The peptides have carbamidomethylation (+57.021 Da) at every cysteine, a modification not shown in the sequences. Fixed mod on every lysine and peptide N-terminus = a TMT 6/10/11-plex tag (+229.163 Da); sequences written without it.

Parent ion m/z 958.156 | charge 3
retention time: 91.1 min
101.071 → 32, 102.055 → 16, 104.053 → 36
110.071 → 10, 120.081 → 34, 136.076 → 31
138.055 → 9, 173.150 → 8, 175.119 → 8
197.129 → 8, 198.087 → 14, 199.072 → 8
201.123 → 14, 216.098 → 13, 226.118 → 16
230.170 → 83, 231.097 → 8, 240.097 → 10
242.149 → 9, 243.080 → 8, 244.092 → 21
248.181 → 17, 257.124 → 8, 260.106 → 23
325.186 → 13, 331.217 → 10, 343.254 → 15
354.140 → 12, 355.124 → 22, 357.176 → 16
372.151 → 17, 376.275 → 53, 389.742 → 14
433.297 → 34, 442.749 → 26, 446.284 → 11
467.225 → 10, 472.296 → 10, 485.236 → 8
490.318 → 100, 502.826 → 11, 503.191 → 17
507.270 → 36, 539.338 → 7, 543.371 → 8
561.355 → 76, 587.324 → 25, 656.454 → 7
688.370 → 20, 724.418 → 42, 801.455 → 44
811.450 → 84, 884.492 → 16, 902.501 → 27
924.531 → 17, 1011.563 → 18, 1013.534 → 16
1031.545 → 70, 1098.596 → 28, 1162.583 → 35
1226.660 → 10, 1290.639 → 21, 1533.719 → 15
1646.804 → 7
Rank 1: LEDTLTEMQQDLQSSISYAGGK (0.99)
Elemental formula: C117[13C]8H204N28[15N]2O44S
Share of listed intensity explained: 78%
Measured neutral mass: 2871.446 Da
Order taken from the database: Q10-D11
Annotation:
  101.071 immonium Q
  102.055 immonium E
  104.053 immonium M
  136.076 immonium Y
  198.087 internal-QS-H2O
  201.123 internal-SI
  216.098 internal-QS
  230.170 cleaved tag
  231.097 internal-TE
  242.149 internal-LQ
  244.092 internal-QD
  257.124 internal-QQ
  260.106 internal-MQ
  343.254 b1
  357.176 internal-QDL
  372.151 internal-QQD
  376.275 y1
  433.297 y2
  472.296 b2
  485.236 internal-QQDL
  490.318 y3
  503.191 internal-MQQD
  561.355 y4
  587.324 b3
  688.370 b4
  724.418 y5
  801.455 b5
  811.450 y6
  884.492 b6-H2O
  902.501 b6
  924.531 y7
  1011.563 y8
  1013.534 b7-H2O
  1031.545 b7
  1098.596 y9
  1162.583 b8
  1226.660 y10
  1290.639 b9
  1533.719 b11
  1646.804 b12

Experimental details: Protease used: trypsin. Mass spectrometer Q Exactive, fragmentation HCD.